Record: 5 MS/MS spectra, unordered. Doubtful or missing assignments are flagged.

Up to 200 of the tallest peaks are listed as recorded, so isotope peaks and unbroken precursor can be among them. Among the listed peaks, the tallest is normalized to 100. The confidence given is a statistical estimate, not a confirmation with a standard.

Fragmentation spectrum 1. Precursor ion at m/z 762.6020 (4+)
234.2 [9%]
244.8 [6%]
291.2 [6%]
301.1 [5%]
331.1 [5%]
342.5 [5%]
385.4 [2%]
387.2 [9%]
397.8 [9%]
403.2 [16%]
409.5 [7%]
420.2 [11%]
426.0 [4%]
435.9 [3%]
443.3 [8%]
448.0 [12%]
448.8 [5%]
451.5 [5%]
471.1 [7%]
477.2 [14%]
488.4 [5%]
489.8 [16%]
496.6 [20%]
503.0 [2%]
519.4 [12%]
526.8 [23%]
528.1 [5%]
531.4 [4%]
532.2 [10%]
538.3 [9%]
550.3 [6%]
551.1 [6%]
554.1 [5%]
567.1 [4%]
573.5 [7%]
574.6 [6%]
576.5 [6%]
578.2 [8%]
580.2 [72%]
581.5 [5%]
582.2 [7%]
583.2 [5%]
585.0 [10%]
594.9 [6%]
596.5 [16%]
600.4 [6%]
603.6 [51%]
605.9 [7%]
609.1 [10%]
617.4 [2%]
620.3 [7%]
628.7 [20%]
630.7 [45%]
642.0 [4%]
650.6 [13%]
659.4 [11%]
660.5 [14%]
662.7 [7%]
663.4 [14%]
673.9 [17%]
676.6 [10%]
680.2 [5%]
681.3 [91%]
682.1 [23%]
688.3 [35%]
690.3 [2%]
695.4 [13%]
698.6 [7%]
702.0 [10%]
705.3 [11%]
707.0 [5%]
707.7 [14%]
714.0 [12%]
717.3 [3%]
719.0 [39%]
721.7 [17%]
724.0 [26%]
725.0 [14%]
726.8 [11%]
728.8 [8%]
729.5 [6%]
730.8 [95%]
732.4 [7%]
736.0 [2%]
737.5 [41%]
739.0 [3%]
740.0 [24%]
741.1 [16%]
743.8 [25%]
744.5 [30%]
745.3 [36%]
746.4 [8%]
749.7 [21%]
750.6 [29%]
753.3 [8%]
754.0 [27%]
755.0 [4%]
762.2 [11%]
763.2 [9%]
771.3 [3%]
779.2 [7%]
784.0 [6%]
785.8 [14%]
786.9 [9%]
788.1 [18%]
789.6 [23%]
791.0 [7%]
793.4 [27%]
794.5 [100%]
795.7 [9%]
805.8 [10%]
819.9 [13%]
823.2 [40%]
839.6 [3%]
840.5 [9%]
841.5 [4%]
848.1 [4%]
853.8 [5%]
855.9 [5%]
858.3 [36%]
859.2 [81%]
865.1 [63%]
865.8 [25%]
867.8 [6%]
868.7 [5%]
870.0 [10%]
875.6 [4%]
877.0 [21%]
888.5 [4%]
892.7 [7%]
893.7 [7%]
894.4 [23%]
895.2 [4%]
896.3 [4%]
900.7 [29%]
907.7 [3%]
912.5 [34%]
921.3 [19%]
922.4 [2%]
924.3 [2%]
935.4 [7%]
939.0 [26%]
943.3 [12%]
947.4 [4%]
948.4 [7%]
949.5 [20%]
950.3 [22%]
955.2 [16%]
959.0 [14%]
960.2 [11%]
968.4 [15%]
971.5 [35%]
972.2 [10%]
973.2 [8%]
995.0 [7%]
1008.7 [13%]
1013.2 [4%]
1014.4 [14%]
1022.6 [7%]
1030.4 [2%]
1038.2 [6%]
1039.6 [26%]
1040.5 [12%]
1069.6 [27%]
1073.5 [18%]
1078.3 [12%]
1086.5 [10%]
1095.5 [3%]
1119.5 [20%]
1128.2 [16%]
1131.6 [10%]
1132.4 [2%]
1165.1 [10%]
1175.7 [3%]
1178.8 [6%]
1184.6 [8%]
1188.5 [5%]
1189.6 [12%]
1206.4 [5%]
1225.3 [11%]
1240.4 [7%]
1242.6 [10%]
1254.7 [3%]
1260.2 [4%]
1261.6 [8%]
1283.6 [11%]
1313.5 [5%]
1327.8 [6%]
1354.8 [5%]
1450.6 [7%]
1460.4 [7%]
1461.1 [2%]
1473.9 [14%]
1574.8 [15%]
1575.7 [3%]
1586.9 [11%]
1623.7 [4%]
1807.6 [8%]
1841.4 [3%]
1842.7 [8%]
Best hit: LSGEDADGLLC(+57.02)EAQ(+0.98)NPGLPSEVITC(+57.02)GESK
ID confidence: 70%
Close rivals: LSGEDADGLLC(+57.02)EAQN(+0.98)PGLPSEVITC(+57.02)GESK (confidence 30%)
Localization is not certain.
Annotation (top candidate): 234.2 y2, 387.2 b4, 397.8 y7^2, 403.2 y4-NH3, 420.2 y4, 580.2 y5, 660.5 y12^2, 681.3 y6, 682.1 y6 M+1, 688.3 b7, 730.8 b14^2, 737.5 y14^2, 745.3 b8, 746.4 b8 M+1, 788.1 b15^2, 794.5 y15^2, 858.3 b9, 859.2 y16^2, 865.1 b17^2, 894.4 y17^2, 912.5 b18-H2O^2, 959.0 y18^2, 971.5 b10, 1022.6 y9, 1078.3 b21^2, 1095.5 y20^2, 1131.6 b11, 1132.4 b11 M+1, 1189.6 y11-NH3, 1574.8 b15, 1575.7 b15 M+1

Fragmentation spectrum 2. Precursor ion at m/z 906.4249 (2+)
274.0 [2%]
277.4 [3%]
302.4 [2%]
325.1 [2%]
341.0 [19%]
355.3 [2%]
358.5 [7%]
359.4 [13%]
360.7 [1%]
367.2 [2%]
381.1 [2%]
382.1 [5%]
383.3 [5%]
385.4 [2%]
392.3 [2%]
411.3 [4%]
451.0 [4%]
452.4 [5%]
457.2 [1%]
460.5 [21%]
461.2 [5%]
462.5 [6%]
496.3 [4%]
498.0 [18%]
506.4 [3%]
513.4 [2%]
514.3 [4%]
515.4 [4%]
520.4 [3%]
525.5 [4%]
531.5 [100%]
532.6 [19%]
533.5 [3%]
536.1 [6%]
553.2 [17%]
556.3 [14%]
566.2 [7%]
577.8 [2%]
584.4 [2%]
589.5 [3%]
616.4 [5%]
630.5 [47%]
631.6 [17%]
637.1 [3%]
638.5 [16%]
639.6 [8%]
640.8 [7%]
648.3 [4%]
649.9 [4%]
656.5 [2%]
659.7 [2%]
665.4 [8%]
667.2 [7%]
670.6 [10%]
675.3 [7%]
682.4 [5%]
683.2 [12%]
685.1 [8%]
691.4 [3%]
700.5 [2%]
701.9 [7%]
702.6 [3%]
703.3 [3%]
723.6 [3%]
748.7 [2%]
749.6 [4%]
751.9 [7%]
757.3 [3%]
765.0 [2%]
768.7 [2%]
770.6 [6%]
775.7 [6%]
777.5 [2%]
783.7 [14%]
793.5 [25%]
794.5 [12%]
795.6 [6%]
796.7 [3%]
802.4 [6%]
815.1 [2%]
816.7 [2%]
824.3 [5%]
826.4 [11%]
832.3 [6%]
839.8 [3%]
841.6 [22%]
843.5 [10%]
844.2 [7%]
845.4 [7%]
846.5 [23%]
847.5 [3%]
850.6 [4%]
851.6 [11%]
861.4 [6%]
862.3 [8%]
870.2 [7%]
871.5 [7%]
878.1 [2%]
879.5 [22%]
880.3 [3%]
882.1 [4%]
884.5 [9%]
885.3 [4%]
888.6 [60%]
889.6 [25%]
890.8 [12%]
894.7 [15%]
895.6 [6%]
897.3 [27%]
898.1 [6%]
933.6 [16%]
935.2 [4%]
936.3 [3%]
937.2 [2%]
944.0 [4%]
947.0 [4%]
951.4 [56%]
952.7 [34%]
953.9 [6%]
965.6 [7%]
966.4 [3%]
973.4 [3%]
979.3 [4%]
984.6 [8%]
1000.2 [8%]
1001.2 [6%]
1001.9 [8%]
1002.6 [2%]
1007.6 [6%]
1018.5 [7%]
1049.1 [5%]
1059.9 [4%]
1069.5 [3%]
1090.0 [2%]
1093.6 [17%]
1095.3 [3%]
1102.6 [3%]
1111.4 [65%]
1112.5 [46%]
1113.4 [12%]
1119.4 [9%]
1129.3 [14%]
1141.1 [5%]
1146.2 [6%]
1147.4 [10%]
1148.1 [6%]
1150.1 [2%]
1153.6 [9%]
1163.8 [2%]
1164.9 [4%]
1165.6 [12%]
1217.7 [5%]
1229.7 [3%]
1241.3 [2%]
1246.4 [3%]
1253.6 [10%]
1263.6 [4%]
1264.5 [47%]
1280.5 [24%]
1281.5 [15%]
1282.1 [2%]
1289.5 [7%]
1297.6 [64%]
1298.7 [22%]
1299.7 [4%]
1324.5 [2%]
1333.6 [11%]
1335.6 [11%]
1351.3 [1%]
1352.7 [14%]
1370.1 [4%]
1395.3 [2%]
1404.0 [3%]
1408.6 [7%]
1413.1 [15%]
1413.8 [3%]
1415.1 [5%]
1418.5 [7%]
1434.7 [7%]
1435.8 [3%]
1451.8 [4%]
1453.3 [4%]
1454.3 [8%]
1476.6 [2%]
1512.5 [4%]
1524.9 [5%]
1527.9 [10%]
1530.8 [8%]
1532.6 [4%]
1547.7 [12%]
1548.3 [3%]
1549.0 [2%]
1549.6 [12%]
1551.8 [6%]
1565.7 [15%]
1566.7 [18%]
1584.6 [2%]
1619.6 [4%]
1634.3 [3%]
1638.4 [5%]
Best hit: LN(+0.98)GNDWC(+57.02)GTYVATIAR
ID confidence: 90%
Close rivals: LNGN(+0.98)DWC(+57.02)GTYVATIAR (confidence 5%)
Localization is not certain.
Matched intensity: 41% | Cleavages seen: 10 of 15
Annotation (top candidate): 359.4 y3, 460.5 y4, 531.5 y5, 532.6 y5 M+1, 556.3 y10^2, 630.5 y6, 631.6 y6 M+1, 683.2 b6-H2O, 793.5 y7, 794.5 y7 M+1, 843.5 b7-H2O, 861.4 b7, 894.7 y8, 895.6 y8 M+1, 897.3 parent-H2O^2, 933.6 y9-H2O, 951.4 y9, 1093.6 y10-H2O, 1111.4 y10, 1112.5 y10 M+1, 1263.6 b11-H2O, 1264.5 b11-NH3, 1297.6 y11, 1298.7 y11 M+1, 1335.6 b12-NH3, 1352.7 b12, 1549.6 b14-NH3, 1565.7 y14-H2O, 1566.7 b14

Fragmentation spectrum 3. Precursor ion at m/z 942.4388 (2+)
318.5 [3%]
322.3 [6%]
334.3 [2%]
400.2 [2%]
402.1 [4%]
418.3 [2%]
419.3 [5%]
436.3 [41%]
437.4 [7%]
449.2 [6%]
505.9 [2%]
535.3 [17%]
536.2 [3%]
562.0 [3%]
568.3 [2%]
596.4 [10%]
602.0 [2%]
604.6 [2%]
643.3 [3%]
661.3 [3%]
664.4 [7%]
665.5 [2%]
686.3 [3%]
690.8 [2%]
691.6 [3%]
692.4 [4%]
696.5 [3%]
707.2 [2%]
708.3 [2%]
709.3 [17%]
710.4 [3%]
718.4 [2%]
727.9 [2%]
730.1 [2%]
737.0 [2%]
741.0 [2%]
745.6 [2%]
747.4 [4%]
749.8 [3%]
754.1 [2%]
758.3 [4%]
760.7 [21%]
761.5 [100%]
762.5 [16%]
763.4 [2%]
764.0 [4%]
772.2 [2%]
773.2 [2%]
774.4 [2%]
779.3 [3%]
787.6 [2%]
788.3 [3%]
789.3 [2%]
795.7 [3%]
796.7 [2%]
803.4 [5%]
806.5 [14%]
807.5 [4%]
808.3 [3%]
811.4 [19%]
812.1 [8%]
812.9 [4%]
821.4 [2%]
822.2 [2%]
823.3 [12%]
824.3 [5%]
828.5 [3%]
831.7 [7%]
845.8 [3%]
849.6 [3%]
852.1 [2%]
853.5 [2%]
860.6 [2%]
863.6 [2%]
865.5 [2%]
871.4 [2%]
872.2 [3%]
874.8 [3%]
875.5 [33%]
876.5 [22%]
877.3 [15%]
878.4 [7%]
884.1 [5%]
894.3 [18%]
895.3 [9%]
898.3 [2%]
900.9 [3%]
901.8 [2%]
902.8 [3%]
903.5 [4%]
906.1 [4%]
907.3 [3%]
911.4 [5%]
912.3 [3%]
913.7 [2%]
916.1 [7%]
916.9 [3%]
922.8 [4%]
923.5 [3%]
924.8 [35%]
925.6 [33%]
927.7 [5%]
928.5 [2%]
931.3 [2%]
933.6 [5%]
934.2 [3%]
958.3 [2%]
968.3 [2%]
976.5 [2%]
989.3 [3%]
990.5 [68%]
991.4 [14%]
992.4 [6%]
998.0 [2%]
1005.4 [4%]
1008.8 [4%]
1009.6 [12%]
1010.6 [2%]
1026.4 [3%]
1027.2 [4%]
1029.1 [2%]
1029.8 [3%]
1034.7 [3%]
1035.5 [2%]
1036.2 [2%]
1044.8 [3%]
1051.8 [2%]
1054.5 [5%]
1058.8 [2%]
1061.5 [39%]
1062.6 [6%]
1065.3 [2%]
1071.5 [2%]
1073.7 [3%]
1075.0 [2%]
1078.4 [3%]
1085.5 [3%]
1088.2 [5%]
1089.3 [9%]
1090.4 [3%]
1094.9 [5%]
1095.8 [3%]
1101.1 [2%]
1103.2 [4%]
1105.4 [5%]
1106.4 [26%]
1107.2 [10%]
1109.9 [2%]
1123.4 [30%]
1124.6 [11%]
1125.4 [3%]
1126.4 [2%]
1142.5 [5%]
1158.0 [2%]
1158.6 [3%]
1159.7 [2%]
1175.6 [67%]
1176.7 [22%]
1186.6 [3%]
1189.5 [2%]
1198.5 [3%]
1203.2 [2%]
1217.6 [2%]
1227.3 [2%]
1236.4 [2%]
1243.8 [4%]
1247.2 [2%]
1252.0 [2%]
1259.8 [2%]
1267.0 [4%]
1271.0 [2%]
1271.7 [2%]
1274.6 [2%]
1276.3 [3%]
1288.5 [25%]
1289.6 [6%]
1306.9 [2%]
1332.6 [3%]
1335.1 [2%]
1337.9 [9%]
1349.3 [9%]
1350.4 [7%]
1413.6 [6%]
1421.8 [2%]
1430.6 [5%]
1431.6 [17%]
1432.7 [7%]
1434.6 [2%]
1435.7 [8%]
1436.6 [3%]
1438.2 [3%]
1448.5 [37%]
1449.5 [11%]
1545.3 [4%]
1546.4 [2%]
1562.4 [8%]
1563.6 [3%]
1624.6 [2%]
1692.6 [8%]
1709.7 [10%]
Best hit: FDWFLNADNPQ(+0.98)VNFR
ID confidence: 98%
Close rivals: nothing close
Matched intensity: 56% | Cleavages seen: 13 of 14 | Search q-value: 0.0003
Annotation: 322.3 y2, 418.3 y3-H2O, 436.3 y3, 437.4 y3 M+1, 449.2 b3, 535.3 y4, 536.2 y4 M+1, 568.3 a4, 596.4 b4, 664.4 y5, 665.5 y5 M+1, 709.3 b5, 710.4 b5 M+1, 761.5 y6, 762.5 y6 M+1, 806.5 b6-NH3, 807.5 b6-NH3 M+1, 811.4 y13^2, 823.3 b6, 824.3 b6 M+1, 875.5 y7, 894.3 b7, 895.3 b7 M+1, 990.5 y8, 1009.6 b8, 1010.6 b8 M+1, 1061.5 y9, 1062.6 y9 M+1, 1105.4 b9-H2O, 1106.4 b9-NH3, 1107.2 b9-NH3 M+1, 1123.4 b9, 1124.6 b9 M+1, 1175.6 y10, 1176.7 y10 M+1, 1288.5 y11, 1289.6 y11 M+1, 1332.6 b11-NH3, 1430.6 b12-H2O, 1431.6 b12-NH3, 1432.7 b12-NH3 M+1, 1435.7 y12, 1436.6 y12 M+1, 1448.5 b12, 1449.5 b12 M+1, 1709.7 b14

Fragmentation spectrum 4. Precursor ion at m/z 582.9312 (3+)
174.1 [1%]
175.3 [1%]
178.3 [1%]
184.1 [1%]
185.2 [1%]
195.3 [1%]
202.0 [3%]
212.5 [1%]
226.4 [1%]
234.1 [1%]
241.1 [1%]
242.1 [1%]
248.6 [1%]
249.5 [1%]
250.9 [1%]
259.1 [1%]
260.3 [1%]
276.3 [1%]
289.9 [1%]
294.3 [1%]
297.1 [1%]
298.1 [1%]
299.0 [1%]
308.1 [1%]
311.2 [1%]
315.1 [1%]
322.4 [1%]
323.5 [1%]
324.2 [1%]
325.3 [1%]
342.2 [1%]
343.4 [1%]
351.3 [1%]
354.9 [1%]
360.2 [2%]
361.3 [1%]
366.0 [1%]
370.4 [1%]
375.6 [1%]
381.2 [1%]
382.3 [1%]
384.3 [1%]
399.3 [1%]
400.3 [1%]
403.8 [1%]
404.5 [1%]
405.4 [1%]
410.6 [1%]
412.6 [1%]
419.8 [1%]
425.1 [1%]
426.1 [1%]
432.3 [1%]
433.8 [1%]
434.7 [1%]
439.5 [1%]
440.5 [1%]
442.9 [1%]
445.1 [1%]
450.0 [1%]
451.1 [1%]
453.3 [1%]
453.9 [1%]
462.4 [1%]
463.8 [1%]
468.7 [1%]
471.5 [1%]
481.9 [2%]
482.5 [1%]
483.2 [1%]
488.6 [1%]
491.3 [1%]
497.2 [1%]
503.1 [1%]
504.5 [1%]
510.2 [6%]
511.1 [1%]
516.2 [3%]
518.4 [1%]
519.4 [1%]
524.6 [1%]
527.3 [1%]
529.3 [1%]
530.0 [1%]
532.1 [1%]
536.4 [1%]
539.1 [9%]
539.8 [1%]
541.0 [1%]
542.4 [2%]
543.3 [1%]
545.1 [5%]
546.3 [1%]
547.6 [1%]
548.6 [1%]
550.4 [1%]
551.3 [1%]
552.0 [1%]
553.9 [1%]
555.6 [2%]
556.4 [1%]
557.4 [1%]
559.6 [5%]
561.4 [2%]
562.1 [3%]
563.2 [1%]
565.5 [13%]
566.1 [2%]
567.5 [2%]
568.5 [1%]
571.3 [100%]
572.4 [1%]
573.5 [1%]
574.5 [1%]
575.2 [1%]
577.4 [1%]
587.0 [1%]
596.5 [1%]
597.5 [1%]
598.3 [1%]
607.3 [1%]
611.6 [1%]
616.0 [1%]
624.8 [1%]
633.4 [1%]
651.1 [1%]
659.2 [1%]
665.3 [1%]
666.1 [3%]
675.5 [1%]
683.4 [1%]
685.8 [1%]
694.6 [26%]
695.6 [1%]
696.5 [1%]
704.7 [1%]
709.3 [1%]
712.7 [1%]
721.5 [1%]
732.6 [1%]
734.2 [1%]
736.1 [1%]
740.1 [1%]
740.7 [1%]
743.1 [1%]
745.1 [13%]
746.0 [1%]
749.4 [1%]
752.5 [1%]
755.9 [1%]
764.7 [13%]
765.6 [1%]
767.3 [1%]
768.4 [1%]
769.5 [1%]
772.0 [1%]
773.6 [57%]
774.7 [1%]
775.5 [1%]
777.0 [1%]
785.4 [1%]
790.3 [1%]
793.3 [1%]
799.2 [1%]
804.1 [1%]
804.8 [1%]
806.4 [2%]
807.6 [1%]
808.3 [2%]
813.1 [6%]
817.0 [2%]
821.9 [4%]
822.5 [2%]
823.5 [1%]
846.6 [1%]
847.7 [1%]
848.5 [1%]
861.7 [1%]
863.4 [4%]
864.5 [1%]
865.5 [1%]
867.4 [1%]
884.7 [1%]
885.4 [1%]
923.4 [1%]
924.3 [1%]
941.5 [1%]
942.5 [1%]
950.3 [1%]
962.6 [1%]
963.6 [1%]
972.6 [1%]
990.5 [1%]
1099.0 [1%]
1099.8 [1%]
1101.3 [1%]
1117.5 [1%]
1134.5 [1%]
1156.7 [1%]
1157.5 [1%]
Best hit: NSGTGC(+71.04)GHVGPINC(+57.02)FR
ID confidence: 70%
Close rivals: nothing close
Annotation: 202.0 b2, 516.2 y14^3, 539.1 y15-H2O^3, 545.1 y15^3, 666.1 y11^2, 694.6 y12^2, 745.1 y13^2, 764.7 y14-H2O^2 or y14-NH3^2, 773.6 y14^2, 817.0 y15^2, 863.4 y7, 864.5 y7 M+1

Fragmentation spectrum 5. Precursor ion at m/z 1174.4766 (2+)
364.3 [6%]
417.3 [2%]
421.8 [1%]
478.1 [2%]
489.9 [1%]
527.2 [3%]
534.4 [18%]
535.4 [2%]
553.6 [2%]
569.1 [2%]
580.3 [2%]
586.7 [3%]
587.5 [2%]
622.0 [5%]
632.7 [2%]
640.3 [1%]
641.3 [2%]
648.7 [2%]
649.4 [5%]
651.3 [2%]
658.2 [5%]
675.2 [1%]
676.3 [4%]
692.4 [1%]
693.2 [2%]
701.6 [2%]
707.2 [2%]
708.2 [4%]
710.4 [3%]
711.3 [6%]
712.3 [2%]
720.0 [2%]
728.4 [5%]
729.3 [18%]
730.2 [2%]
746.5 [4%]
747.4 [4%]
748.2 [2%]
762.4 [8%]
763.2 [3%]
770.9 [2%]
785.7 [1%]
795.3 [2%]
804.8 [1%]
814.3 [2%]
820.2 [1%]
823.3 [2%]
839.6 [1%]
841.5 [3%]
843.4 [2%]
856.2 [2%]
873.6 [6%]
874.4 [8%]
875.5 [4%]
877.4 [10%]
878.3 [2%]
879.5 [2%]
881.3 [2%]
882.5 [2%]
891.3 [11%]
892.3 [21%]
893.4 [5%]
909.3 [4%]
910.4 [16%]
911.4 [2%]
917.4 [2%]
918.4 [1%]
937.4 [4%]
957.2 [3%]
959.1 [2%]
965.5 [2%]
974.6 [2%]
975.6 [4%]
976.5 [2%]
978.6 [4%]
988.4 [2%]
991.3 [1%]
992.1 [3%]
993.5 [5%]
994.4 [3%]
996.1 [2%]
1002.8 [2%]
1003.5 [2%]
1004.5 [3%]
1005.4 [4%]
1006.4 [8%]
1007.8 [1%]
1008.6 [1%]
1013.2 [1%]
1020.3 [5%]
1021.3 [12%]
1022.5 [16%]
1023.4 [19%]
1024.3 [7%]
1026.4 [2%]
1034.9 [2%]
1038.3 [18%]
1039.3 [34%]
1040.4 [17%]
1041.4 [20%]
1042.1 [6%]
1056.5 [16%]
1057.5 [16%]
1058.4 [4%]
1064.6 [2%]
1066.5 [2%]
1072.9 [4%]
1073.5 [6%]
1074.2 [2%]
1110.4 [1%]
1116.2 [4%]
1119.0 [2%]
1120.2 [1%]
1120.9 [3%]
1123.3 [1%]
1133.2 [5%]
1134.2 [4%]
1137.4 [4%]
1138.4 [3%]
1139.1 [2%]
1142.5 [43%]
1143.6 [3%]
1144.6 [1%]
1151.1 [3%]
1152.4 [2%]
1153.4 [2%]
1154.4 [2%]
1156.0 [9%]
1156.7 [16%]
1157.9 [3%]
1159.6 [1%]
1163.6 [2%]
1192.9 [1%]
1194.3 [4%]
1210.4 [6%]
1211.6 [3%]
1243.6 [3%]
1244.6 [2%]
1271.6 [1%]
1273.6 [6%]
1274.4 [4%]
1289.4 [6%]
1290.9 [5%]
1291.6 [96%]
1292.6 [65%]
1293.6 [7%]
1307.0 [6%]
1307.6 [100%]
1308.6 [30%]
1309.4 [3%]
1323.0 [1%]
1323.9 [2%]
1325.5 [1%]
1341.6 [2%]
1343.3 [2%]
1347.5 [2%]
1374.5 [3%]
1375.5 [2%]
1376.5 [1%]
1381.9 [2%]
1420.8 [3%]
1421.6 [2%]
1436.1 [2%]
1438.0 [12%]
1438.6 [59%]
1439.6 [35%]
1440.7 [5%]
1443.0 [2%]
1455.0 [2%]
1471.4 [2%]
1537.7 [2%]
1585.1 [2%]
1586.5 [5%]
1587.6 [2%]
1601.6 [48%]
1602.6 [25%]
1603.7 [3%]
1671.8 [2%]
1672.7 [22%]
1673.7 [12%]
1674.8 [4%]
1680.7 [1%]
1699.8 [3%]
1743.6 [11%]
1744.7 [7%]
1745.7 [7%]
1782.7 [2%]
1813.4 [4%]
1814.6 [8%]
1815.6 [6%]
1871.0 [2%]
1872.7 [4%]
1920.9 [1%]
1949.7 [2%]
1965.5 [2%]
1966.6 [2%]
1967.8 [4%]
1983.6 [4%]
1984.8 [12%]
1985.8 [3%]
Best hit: SDGTN(+0.98)EAAYMPGM(+15.99)EDLDGIGC(+57.02)K
ID confidence: 70%
Close rivals: SDGTN(+0.98)EAAYMP(+15.99)GMEDLDGIGC(+57.02)K (confidence 15%); SDGTN(+0.98)EAAYM(+15.99)PGMEDLDGIGC(+57.02)K (confidence 10%)
Localization is not certain.
Annotation (top candidate): 364.3 y3, 534.4 y5, 535.4 y5 M+1, 649.4 y6, 658.2 b7-H2O, 676.3 b7, 729.3 b8-H2O, 747.4 b8, 762.4 y7, 763.2 y7 M+1, 877.4 y8, 878.3 y8 M+1, 892.3 b9-H2O, 910.4 b9, 911.4 b9 M+1, 1006.4 y9, 1023.4 b10-H2O, 1041.4 b10, 1307.6 y12, 1308.6 y12 M+1, 1438.6 y13, 1439.6 y13 M+1, 1601.6 y14, 1602.6 y14 M+1, 1672.7 y15, 1673.7 y15 M+1, 1699.8 b16, 1743.6 y16, 1744.7 y16 M+1, 1814.6 b17, 1815.6 b17 M+1, 1872.7 y17, 1967.8 b19-NH3, 1984.8 b19, 1985.8 b19 M+1

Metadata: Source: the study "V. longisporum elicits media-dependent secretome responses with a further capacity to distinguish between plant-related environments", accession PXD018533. This one is from Verticillium longisporum. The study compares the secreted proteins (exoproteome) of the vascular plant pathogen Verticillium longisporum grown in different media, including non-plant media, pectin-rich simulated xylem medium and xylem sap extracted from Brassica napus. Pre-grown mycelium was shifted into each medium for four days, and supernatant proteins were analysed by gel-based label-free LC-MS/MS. Recorded for this sample: strain: Vl43; material: culture supernatant (exoproteome); medium: simulated xylem medium; time: 4 days in test medium after 4 days pre-culture. The proteins underwent trypsin digestion. Fragmentation was carried out by CID, with LTQ Orbitrap Velos as the instrument. Fragment masses are of low resolution, good to about 0.5 m/z.